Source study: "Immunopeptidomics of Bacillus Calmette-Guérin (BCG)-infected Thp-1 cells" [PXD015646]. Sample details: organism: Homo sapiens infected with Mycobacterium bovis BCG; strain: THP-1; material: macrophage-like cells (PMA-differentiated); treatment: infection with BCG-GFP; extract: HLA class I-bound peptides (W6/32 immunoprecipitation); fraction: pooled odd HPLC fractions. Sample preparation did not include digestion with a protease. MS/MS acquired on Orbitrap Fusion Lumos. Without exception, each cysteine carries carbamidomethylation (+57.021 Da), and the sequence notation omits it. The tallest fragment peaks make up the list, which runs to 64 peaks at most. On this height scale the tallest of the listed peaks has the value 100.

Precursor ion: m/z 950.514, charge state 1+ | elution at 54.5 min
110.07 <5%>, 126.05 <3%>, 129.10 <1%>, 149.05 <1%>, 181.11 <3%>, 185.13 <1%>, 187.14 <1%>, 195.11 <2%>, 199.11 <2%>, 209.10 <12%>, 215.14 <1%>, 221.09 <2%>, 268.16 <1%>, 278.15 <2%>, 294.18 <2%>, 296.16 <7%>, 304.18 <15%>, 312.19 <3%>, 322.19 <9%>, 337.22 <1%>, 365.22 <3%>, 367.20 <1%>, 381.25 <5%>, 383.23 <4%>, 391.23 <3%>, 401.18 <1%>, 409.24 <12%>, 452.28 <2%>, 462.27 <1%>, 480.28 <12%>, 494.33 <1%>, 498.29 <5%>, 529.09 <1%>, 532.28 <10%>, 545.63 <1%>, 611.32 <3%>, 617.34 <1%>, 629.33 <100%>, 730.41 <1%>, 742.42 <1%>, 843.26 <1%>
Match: HAIPPTLAM (0.99)
Molecular formula: C43H71N11O11S
Theoretical neutral mass: 949.5055 Da
Share of listed intensity explained: 80%
Cleavages seen: 5 of 8
Precursor neutral mass: 949.507 Da
Residues the ladder does not order: H1-A2, P5-T6, A8-M9
Annotated peaks:
629.33 → y6
409.24 → internal IPPT
209.10 → b2
480.28 → internal PPTLA
532.28 → y5
322.19 → b3
296.16 → internal PPT
110.07 → immonium H
383.23 → internal PTLA
312.19 → internal PTL
611.32 → y6-H2O
181.11 → a2
294.18 → internal PTL-H2O
199.11 → internal PT
278.15 → internal PPT-H2O
221.09 → y2
195.11 → internal PP
742.42 → y7
730.41 → b7
185.13 → internal AI
215.14 → internal TL
187.14 → internal TL-CO
617.34 → b6